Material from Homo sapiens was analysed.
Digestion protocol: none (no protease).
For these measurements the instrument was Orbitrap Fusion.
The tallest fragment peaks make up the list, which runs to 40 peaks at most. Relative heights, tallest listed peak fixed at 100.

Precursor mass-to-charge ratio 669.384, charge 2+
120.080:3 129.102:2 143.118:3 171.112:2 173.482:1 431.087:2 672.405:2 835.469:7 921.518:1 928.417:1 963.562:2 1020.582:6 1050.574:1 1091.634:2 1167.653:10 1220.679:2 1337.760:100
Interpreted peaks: 120.080 is F immonium, 143.118 is a2+, 171.112 is b2+, 672.405 is y6+, 835.469 is y7+, 963.562 is y8+, 1020.582 is y9+, 1091.634 is b10+, 1167.653 is y10+, 1220.679 is b11+, 1337.760 is precursor+
Putative peptide: AVFGKYGRIVEV
Conf.: 0.99
Other possibilities: none in contention
Mods: none
Elemental formula: C63H100N16O16
Calculated mass: 1336.7503 Da
Cleavages seen: 7 of 11
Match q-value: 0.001
From protein: RNA-binding motif protein, X chromosome (RBMX, P38159)
Location: 26-37
Taxon: Homo sapiens
Precursor neutral mass: 1336.753 Da